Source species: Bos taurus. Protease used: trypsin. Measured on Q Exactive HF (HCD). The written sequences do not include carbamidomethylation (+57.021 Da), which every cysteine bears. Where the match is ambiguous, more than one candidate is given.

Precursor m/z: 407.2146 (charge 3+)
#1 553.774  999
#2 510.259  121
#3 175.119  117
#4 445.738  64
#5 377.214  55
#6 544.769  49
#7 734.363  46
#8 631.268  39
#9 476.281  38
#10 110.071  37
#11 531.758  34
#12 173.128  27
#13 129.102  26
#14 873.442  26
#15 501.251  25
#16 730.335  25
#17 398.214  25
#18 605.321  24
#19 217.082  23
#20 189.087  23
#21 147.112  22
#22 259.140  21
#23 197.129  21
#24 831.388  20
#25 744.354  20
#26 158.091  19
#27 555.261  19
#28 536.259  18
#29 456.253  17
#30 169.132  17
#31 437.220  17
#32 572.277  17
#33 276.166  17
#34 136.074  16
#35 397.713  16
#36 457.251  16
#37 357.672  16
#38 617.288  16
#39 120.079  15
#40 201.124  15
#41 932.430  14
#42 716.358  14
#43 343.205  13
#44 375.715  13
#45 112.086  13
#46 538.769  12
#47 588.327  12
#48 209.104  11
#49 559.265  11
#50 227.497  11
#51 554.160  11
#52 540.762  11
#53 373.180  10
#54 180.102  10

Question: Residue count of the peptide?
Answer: Number of residues: 10.

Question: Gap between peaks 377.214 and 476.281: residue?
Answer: The spacing comes out at 99.067. That corresponds to valine (V), residue mass 99.068.

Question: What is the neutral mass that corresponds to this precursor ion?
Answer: 1218.622 Da, from (m/z − 1.00728) × 3.

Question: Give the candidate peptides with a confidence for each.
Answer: ISEREEVTTR (prob. 0.99)

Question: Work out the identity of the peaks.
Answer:
- 112.086: imm(R-17)
- 158.091: y1-17
- 173.128: a2
- 175.119: y1
- 189.087: internal SE-28
- 201.124: b2
- 217.082: internal SE
- 259.140: y2-17
- 276.166: y2
- 373.180: internal SER
- 377.214: y3
- 437.220: y7-17(2+)
- 445.738: y7(2+)
- 476.281: y4
- 501.251: y8-18(2+)
- 510.259: y8(2+)
- 544.769: y9-18(2+)
- 553.774: y9(2+)
- 605.321: y5
- 716.358: y6-18
- 734.363: y6
- 744.354: b6
- 873.442: y7-17

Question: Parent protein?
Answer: Lamin-B2 (LMNB2, F1MJI7), residues 82 to 91.